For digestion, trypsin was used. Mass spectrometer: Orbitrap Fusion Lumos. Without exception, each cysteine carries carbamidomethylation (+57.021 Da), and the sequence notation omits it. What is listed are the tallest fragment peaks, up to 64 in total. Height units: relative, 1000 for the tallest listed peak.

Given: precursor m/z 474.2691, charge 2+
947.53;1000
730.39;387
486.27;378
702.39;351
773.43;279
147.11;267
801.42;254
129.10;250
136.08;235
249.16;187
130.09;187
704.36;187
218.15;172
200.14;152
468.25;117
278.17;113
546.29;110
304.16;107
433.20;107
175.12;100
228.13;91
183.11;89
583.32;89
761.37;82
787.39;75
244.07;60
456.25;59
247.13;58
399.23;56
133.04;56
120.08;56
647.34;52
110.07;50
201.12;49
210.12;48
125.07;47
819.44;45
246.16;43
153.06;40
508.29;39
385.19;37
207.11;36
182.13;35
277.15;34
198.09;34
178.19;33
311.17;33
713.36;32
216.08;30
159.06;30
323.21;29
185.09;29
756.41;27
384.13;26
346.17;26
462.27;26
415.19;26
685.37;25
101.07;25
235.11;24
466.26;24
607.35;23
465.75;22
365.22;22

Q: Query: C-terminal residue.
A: That is lysine (K).

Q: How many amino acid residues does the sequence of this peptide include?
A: The peptide is 8 residues long.

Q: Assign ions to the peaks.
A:
| m/z | ion |
|---|---|
| 120.08 | F immonium |
| 129.10 | y1-H2O |
| 130.09 | y1-NH3 |
| 147.11 | y1 |
| 200.14 | y2-H2O |
| 201.12 | y2-NH3 |
| 218.15 | y2 |
| 365.22 | y3 |
| 399.23 | b3 |
| 462.27 | y4 |
| 465.75 | parent-NH3²⁺ |
| 466.26 | parent-NH3²⁺ isotope |
| 468.25 | b4-H2O |
| 486.27 | b4 |
| 583.32 | b5 |
| 702.39 | a6 |
| 713.36 | b6-NH3 |
| 730.39 | b6 |
| 773.43 | y7-H2O |
| 801.42 | b7 |
| 947.53 | parent |

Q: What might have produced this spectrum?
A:
- RIESPFAK (0.99)

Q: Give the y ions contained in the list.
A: y1, y2, y3 and y4.